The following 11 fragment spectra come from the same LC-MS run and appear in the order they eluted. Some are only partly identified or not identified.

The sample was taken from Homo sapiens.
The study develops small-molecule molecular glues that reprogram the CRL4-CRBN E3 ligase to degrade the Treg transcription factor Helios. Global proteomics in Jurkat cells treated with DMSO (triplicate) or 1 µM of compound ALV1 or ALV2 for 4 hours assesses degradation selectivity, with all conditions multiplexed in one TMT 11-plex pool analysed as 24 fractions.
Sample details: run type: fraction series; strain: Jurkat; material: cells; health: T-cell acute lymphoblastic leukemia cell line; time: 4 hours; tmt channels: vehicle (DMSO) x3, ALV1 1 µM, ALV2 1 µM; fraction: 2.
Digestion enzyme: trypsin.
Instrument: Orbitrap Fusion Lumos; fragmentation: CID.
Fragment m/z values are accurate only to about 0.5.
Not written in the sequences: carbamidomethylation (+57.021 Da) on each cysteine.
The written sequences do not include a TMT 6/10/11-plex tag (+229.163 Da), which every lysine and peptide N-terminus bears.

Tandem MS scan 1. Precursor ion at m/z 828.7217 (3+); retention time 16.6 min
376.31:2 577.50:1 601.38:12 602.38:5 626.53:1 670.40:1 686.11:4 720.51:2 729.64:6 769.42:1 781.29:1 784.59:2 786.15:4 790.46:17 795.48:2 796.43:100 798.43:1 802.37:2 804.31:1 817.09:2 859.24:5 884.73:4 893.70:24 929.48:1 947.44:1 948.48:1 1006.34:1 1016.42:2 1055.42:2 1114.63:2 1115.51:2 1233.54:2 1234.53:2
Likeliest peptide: TESSPSEASQHSMQS(ph)PQK - 98%
Molecular formula: C93[13C]8H165N26[15N]2O40PS | Error: +1.1 ppm | Explained intensity: 81% | From protein: Sex comb on midleg-like protein 2 (SCML2, Q9UQR0) | Residues whose order the peaks leave open: T1-S12, M13-Q14, P16-Q17
Ions assigned:
796.43: p-H3PO4+++
893.70: b(15)-H3PO4++
790.46: a(6)+
601.38: y(3)+
729.64: b(12)++
602.38: y(3)+ isotope
859.24: b(14)++
786.15: b(13)-H2O++
1055.42: b(17)++
670.40: y(4)-H3PO4+
798.43: y(5)-H3PO4+

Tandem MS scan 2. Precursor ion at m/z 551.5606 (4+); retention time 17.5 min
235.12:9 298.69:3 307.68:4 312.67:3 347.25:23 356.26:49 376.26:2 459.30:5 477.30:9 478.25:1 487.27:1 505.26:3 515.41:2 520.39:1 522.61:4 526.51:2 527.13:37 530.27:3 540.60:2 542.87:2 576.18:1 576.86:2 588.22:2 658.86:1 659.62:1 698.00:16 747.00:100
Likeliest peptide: RKS(ph)ELPQDPHTK - 95%
Molecular formula: C85[13C]12H163N23[15N]3O29P | Error: +0.1 ppm | Explained intensity: 86% | From protein: Serine/threonine-protein phosphatase 2A 56 kDa regulatory subunit gamma isoform (PPP2R5C, Q13362) | Residues whose order the peaks leave open: R1-D8
Ions assigned:
747.00: b(8)++
356.26: y(4)++
527.13: p-H3PO4++++
347.25: y(4)-H2O++ or b(4)+++
698.00: b(8)-H3PO4++
477.30: y(2)+
459.30: y(2)-H2O+
307.68: y(3)++
376.26: y(1)+
478.25: y(2)+ isotope

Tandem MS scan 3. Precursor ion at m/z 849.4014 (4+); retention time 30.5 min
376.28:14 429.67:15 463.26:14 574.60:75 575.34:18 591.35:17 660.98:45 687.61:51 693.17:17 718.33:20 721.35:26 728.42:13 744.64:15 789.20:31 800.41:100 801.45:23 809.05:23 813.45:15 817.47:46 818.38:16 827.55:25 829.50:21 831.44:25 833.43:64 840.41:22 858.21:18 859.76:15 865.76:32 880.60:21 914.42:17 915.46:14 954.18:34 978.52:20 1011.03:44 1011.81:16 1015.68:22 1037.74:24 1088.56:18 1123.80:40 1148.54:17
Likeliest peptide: TDSGMHAM(ox)EDQESLENPGAPHNPEPTK with an M+1 precursor - 95%
Molecular formula: C135[13C]8H223N37[15N]2O52S2 | Explained intensity: 63% | From protein: Protein phosphatase Slingshot homolog 2 (SSH2, Q76I76) | Residues whose order the peaks leave open: T1-M5, A7-D10, Q11-E12, P17-A19, P20-H21, P23-E24, P25-T26
Ions assigned:
800.41: y(5)+
574.60: y(3)+
687.61: y(11)++
660.98: b(10)++
1011.03: b(16)++
1123.80: b(19)++
954.18: b(15)++
865.76: y(14)++
789.20: b(12)++
721.35: b(5)+
827.55: b(21)+++
1037.74: y(17)++
809.05: y(13)++
801.45: y(5)+ isotope
880.60: b(14)-H2O++
858.21: b(6)+
914.42: y(6)+
1148.54: y(8)+
429.67: b(6)++
744.64: y(12)++
376.28: y(1)+

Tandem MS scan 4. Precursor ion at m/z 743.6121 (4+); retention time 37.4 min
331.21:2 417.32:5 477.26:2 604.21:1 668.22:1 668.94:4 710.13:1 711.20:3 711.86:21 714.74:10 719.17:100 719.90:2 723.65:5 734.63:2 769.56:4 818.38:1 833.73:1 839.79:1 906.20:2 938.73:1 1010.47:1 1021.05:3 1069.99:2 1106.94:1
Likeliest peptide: AVRPEVNTVASS(ph)DEVCDGDREK - 45%; alternatively AVRPEVNTVAS(ph)SDEVCDGDREK - 40%; alternatively none of these - 15%
Positional isomers that this scan does not fully resolve.
From protein: Lysine-specific demethylase PHF2 (PHF2, O75151)
Ions assigned for the first candidate:
719.17: p-H3PO4++++
711.86: b(12)-H3PO4++
417.32: y(5)++
769.56: b(13)-H3PO4++
1021.05: b(17)-H3PO4++

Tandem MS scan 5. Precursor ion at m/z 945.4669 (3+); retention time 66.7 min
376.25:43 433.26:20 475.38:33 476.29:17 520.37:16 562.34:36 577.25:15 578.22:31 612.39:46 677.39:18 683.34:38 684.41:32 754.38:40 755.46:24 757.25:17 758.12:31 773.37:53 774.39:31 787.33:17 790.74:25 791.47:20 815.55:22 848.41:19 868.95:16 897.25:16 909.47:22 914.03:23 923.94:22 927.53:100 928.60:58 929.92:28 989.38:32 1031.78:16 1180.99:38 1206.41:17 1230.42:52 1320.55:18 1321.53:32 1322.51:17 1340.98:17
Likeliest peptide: EEEGVSESEDGGGSSVDSLAAHVK with an M+1 precursor - 90%
Molecular formula: C111[13C]8H191N29[15N]2O48 | Explained intensity: 34% | From protein: Centrosome-associated protein ALMS1 (ALMS1, Q8TCU4) | Residues whose order the peaks leave open: E1-V5, S6-E7, S8-D10, G11-L19
Ions assigned:
773.37: b(5)+
612.39: y(3)+
376.25: y(1)+
754.38: y(5)+
683.34: y(4)+
475.38: y(2)+
989.38: b(7)+
774.39: b(5)+ isotope
755.46: y(5)+ isotope
914.03: y(17)-H2O++
1320.55: b(10)+
757.25: y(14)++

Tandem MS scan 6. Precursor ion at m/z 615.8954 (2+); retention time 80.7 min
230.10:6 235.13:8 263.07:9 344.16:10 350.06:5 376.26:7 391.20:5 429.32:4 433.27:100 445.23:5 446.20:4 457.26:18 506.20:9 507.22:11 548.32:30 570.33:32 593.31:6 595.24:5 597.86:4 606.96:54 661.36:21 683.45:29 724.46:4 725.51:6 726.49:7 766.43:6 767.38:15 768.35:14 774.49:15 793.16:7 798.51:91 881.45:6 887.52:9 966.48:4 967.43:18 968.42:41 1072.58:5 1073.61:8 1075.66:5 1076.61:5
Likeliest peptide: NLLLN(deam)GK - 90%; alternatively NIIIN(deam)GK - 10%
I/L variants: identical fragment masses.
Molecular formula: C50[13C]8H101N11[15N]2O15 | Error: +1.1 ppm | Explained intensity: 65% | Residues whose order the peaks leave open: none
Ions assigned for the first candidate:
433.27: y(2)+
798.51: b(5)+
606.96: p-H2O++
570.33: b(3)+
548.32: y(3)+
683.45: b(4)+
661.36: y(4)+
457.26: b(2)+
774.49: y(5)+
344.16: b(1)+
887.52: y(6)+
376.26: y(1)+
429.32: a(2)+

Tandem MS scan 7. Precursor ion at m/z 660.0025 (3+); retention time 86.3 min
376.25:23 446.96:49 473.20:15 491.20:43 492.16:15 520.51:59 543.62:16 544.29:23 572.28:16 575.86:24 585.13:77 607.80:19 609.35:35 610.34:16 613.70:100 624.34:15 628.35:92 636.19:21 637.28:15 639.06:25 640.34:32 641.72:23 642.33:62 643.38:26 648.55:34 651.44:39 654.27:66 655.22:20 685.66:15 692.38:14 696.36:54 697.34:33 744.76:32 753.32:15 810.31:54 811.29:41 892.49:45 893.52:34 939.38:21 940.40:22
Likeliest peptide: GPPQSPVFEGVYN(deam)NSR - 95%
Molecular formula: C85[13C]4H133N22[15N]O28 | Error: +3.1 ppm | Explained intensity: 57% | From protein: Ataxin-2-like protein (ATXN2L, Q8WWM7) | Residues whose order the peaks leave open: G1-Q4, P6-V7, N14-R16
Ions assigned:
613.70: b(10)++
585.13: b(9)++
654.27: y(5)+
520.51: b(8)++
696.36: b(5)+
810.31: y(7)+
892.49: b(7)+
491.20: y(4)+
609.35: b(4)+
744.76: b(12)++
575.86: b(9)-H2O++
641.72: y(11)++
376.25: y(3)+
636.19: y(5)-H2O+
939.38: y(8)+
655.22: y(5)+ isotope
543.62: y(9)++
610.34: b(4)+ isotope
685.66: y(12)++
492.16: y(4)+ isotope
473.20: y(4)-H2O+
753.32: y(6)+

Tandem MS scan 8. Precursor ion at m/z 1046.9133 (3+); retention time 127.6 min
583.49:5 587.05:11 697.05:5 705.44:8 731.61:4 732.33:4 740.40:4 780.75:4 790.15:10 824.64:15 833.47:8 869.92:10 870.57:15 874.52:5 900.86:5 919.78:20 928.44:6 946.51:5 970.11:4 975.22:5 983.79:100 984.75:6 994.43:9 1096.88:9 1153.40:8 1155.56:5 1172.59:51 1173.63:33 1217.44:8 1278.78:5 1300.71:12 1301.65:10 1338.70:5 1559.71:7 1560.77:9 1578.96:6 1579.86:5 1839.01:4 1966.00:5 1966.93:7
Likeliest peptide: RPLLDNQVINSVCVQPELQNNTK with an M+1 precursor - 99%
Molecular formula: C129[13C]8H231N37[15N]2O42S | Explained intensity: 82% | From protein: Polyhomeotic-like protein 3 (PHC3, Q8NDX5) | Residues whose order the peaks leave open: R1-D5, N6-V8, P16-E17, N20-K23
Ions assigned:
983.79: b(15)++
1172.59: y(8)+
1173.63: y(8)+ isotope
919.78: b(14)++
824.64: b(5)+
1300.71: y(9)+
587.05: y(8)++
790.15: b(12)++
1301.65: y(9)+ isotope
869.92: b(13)++
1096.88: b(17)++
833.47: y(5)+
1217.44: b(19)++
705.44: y(4)+
1153.40: b(18)++
1559.71: y(11)+
1966.93: b(15)+ isotope
1578.96: b(12)+
946.51: y(6)+
697.05: b(10)++
1579.86: b(12)+ isotope
1155.56: y(8)-NH3+
1278.78: b(9)+
583.49: b(8)++
1966.00: b(15)+
731.61: b(11)-H2O++
740.40: b(11)++

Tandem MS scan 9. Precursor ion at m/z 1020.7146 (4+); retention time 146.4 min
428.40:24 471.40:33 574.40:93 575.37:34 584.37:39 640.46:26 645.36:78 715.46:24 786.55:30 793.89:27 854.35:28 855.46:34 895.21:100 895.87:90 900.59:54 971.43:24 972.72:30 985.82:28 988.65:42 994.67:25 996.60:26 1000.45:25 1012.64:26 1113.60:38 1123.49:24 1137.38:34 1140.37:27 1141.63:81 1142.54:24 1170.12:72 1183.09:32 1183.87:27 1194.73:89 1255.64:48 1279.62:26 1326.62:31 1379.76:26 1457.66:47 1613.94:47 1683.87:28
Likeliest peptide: YM(ox)AENPTAGVVQEEEEDNLEYDS(ph)DGNPIAPTK - 80%; alternatively YM(ox)AENPTAGVVQEEEEDNLEY(ph)DSDGNPIAPTK - 5%; alternatively none of these - 15%
Positional isomers that this scan does not fully resolve.
From protein: ATP-dependent RNA helicase DDX42 (DDX42, Q86XP3)
Ions assigned for the first candidate:
574.40: y(3)+
1141.63: y(9)+
645.36: y(4)+
1613.94: y(27)++
575.37: y(3)+ isotope
855.46: y(6)+
1183.09: b(19)++
854.35: b(5)+
793.89: y(12)++
996.60: p-H3PO4++++
640.46: b(10)++
1279.62: b(10)+
1142.54: y(9)+ isotope
1123.49: b(8)+
428.40: y(6)++

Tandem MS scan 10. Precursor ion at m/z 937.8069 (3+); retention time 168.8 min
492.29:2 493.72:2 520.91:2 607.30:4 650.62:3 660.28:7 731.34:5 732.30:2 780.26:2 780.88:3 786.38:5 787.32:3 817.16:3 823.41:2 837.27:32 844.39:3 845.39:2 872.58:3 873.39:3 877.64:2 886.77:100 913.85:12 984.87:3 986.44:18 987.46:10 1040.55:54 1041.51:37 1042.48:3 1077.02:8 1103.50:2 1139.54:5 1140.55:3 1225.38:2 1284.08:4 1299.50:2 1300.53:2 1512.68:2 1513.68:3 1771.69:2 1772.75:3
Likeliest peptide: FN(deam)DEHIPESPYLVPVIAPSDDAR - 95%
Molecular formula: C124[13C]4H192N29[15N]O41 | Error: +0.8 ppm | Explained intensity: 86% | From protein: Filamin-B (FLNB, O75369) | Residues whose order the peaks leave open: F1-N2, E4-H5, P7-S9, P10-L12, P14-V15, P18-D21, A22-R23
Ions assigned:
886.77: b(13)++
1040.55: y(10)+
1041.51: y(10)+ isotope
837.27: b(12)++
986.44: b(6)+
913.85: y(17)++
987.46: b(6)+ isotope
1077.02: b(17)++
660.28: y(6)+
1139.54: y(11)+
731.34: y(7)+
1284.08: b(21)++
607.30: b(3)+
873.39: b(5)+
844.39: y(8)+
1140.55: y(11)+ isotope
520.91: y(10)++
732.30: y(7)+ isotope
492.29: b(2)+
1299.50: b(9)+
845.39: y(8)+ isotope

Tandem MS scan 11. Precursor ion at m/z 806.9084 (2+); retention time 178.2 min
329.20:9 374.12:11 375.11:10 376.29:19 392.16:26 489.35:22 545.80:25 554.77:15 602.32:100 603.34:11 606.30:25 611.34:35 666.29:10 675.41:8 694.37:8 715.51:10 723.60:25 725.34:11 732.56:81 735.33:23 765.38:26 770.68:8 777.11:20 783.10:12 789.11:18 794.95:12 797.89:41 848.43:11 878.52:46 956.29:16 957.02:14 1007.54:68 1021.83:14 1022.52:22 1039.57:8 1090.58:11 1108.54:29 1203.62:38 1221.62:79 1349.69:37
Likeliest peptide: TYEAALETIQNM - 99%
Molecular formula: C67[13C]4H114N15[15N]O24S | Error: +0.3 ppm | Explained intensity: 48% | From protein: 26S proteasome non-ATPase regulatory subunit 11 (PSMD11, O00231) | Residues whose order the peaks leave open: T1-A4, N11-M12
Ions assigned:
1221.62: b(9)+
1007.54: b(7)+
878.52: b(6)+
797.89: p-H2O++
1203.62: b(9)-H2O+
1349.69: b(10)+
1108.54: b(8)+
392.16: y(3)+
765.38: b(5)+
606.30: y(5)+
735.33: y(6)+
848.43: y(7)+
1090.58: b(8)-H2O+
374.12: y(3)-H2O+
666.29: a(4)+
694.37: b(4)+